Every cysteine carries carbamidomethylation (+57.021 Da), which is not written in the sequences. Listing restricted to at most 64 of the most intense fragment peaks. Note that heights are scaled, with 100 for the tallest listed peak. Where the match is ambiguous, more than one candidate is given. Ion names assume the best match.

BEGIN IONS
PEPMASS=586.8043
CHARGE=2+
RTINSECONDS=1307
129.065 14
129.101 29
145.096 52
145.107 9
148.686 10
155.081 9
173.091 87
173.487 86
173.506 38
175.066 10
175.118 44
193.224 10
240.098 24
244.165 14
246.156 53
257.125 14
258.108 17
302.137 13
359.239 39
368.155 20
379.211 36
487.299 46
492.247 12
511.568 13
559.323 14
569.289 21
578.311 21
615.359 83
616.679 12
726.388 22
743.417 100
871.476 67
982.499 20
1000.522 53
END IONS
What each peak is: y_1 +R (175.118); y_2 +A (246.156); y_3 +L (359.239); y_4 +Q (487.299); y_5 +Q (615.359); y_6 +Q (743.417); y_7 +Q (871.476); y_8 +E (1000.522); b_2 +TA (173.091); b_3 +E (302.137); y_6-17 (726.388); y_8-18 (982.499); y_8-17^2 (492.247); b_2-18 (155.081); a_2 (145.096); EQ-18 internal (240.098); QQ internal (257.125); EQ internal (258.108)
Putative peptide: TAEQQQQLAR - very high, 99%
Formula: C47H81N17O18 | Monoisotopic mass: 1171.5945 Da | Mass error: -0.4 ppm | Intensity explained: 68% | Order taken from the database: T1-A2

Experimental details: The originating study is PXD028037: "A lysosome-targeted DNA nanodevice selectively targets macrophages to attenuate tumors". The biological source of the sample is Mus musculus. The enzyme used for digestion was trypsin. The instrument in this experiment was Orbitrap Fusion Lumos; ions were fragmented by HCD.